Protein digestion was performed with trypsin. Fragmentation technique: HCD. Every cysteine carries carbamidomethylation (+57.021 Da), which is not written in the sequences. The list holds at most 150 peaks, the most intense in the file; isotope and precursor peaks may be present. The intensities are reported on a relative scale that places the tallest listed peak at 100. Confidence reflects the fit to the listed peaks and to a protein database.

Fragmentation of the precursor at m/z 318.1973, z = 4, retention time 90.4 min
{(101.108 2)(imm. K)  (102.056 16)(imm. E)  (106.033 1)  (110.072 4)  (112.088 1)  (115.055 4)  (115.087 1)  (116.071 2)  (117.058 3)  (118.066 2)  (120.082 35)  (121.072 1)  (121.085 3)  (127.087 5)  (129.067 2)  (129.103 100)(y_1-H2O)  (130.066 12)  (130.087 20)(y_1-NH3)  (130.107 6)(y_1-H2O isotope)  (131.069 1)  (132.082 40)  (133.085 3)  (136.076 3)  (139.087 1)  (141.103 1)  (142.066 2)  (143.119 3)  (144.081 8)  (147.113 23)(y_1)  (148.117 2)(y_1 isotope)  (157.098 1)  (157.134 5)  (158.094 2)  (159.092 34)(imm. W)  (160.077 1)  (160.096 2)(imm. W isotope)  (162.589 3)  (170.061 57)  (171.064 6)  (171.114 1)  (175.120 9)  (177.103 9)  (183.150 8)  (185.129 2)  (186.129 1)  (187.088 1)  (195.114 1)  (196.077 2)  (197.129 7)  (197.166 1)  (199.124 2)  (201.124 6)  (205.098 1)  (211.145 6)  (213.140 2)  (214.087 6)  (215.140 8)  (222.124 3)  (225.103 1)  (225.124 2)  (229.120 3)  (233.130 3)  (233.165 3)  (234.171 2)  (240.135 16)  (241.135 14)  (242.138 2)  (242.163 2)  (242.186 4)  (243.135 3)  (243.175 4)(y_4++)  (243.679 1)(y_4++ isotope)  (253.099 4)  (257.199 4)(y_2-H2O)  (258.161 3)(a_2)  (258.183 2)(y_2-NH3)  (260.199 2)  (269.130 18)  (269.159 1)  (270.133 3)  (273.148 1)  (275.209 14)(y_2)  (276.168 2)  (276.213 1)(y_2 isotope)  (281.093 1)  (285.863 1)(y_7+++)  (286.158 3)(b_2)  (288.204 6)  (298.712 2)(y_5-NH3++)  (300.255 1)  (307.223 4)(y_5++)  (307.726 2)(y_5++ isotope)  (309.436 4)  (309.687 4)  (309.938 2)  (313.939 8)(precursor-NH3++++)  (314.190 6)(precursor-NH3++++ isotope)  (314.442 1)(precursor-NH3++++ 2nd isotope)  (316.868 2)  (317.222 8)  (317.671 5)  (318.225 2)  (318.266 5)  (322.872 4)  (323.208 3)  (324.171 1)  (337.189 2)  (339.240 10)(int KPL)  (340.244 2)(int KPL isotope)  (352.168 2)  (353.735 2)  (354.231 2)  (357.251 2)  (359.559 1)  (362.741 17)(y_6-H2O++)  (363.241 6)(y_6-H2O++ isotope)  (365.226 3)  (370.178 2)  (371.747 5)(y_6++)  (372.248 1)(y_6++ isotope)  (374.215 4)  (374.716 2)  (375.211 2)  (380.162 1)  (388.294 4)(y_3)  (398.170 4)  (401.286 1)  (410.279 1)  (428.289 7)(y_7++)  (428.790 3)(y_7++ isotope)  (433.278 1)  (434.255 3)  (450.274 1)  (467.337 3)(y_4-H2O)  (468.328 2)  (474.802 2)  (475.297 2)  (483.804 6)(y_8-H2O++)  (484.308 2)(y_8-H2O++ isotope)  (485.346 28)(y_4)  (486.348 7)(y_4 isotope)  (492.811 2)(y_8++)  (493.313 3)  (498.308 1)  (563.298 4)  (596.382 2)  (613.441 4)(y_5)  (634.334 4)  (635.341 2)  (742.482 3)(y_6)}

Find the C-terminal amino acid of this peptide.
K = lysine.

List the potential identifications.
WVELEKPLKK
Probability: 0.99

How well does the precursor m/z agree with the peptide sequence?
Referenced to the computed m/z of 318.1946, the error is +8.5 ppm.